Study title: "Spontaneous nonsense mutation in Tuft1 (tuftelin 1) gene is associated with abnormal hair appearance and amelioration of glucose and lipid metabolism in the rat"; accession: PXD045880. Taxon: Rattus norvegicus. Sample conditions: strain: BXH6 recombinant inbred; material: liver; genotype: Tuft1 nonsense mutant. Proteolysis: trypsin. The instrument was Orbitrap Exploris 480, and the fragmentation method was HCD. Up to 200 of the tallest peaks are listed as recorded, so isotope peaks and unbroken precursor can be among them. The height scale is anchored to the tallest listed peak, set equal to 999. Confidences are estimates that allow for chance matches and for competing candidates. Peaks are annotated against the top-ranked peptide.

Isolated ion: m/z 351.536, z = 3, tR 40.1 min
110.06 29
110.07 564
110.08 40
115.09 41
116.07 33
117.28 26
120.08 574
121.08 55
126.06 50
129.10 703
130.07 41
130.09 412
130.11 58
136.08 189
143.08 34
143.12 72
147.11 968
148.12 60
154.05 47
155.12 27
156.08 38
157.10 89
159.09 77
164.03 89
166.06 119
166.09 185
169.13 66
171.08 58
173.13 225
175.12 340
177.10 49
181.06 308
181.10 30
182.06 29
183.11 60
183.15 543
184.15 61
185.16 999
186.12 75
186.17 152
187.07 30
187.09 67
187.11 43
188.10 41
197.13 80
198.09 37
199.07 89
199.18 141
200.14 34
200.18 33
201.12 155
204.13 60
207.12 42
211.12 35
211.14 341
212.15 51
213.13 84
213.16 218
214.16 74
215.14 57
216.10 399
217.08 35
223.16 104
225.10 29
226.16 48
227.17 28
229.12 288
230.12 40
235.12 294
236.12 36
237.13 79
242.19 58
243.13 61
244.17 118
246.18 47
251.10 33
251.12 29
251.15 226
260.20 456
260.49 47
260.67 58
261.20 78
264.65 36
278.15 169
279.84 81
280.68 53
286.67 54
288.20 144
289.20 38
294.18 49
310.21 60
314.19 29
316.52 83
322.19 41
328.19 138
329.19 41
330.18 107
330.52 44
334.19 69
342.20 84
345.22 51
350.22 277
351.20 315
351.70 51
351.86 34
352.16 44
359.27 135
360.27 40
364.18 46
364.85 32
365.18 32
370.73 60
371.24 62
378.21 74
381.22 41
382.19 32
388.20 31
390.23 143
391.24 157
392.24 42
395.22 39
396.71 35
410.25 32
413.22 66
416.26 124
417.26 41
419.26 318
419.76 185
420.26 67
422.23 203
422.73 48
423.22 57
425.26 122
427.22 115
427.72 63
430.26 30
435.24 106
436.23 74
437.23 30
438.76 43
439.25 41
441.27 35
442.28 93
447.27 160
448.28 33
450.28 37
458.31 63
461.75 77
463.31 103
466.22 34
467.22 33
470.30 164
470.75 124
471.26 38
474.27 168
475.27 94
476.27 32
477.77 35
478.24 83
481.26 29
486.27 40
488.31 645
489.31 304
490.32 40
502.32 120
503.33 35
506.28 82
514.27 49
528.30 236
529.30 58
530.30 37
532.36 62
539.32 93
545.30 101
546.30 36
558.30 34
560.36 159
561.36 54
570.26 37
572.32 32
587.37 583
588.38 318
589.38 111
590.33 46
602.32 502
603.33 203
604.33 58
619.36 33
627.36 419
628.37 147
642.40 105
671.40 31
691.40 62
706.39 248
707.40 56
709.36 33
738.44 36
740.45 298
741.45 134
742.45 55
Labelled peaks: y1 +K 147.11 | y2 +M 278.15 | y3 +L 391.24 | y4 +H 528.30 | y4(2+) 264.65 | y5 +V 627.36 | y5(2+) 314.19 | y6 +L 740.45 | y6(2+) 370.73 | y7(2+) +P 419.26 | y7(3+) 279.84 | b2 +SQ 216.10 | y1-18 129.10 | y1-17 130.09 | b2-18 198.09 | b2-17 199.07 | a2 188.10 | int PLV 310.21 | int LVH 350.22 | int HLM 382.19 | int PLVH 447.27 | int LVHL 463.31 | int VHLM 481.26 | int PLVHL 560.36 | int PLVHLM 691.40 | immonium H 110.07 | y1-18 13C 130.11 | y1 13C 148.12 | y3 13C 392.24 | y7(2+) 13C 419.76 | y7(2+) 13C2 420.26 | int PLVH 13C 448.28 | y4 13C 529.30 | y4 13C2 530.30 | int PLVHL 13C 561.36 | y5 13C 628.37 | y6 13C 741.45 | y6 13C2 742.45
Hits: {"SQPLVHLMK": "almost certain"}
Modifications: none
Chemical formula: C47H81N13O12S
Matched intensity: 29%
Backbone bonds with an ion: 7 of 8
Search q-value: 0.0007
From protein: SEC24 homolog B, COPII coat complex component (Sec24b, A0ABK0LR69)
Protein positions: 1123-1131
Protein's organism: Rattus norvegicus